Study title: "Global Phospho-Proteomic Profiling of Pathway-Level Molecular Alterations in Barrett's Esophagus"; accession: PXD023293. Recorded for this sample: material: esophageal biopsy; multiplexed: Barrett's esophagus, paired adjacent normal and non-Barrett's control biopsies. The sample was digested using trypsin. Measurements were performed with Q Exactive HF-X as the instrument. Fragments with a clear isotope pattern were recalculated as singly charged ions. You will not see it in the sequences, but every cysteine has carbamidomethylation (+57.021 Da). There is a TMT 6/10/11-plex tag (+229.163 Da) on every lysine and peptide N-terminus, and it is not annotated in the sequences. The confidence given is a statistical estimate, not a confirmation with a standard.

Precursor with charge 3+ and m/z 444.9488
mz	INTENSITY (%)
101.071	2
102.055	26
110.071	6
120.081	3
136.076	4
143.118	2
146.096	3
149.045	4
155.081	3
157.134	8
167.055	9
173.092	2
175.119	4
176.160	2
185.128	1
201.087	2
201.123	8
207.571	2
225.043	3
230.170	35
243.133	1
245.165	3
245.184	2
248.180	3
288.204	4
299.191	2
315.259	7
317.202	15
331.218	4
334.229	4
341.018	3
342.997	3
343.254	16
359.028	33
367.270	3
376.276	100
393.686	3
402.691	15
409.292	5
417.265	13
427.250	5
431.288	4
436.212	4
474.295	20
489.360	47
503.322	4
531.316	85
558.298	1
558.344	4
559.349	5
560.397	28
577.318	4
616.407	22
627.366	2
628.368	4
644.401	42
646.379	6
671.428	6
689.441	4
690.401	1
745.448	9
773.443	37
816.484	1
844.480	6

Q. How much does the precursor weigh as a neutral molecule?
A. Using (m/z − 1.00728) × 3, the mass is 1331.825 Da.

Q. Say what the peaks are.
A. 376.276 [y_1]; 489.360 [y_2]; 245.184 [y_2^2]; 560.397 [y_3]; 689.441 [y_4]; 343.254 [b_1]; 474.295 [b_2]; 531.316 [b_3]; 644.401 [b_4]; 773.443 [b_5]; 844.480 [b_6]; 671.428 [y_4-H2O]; 315.259 [a_1]; 503.322 [a_3]; 616.407 [a_4]; 745.448 [a_5]; 816.484 [a_6]; 157.134 [internal AL-CO]; 173.092 [internal EA-CO]; 185.128 [internal AL]; 201.087 [internal EA]; 243.133 [internal LE]; 102.055 [imm. E]; 230.170 [tag ion]

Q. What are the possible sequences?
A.
- LMGLEALK - secure, 99%

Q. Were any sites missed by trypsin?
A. Missed sites: 0.

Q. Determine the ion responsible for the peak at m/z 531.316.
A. Peak m/z 531.316 -> b_3: the first 3 residues (LMG), charge 1+.

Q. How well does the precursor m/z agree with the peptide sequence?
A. By calculation the m/z is 444.9490, which means an error of -0.5 ppm.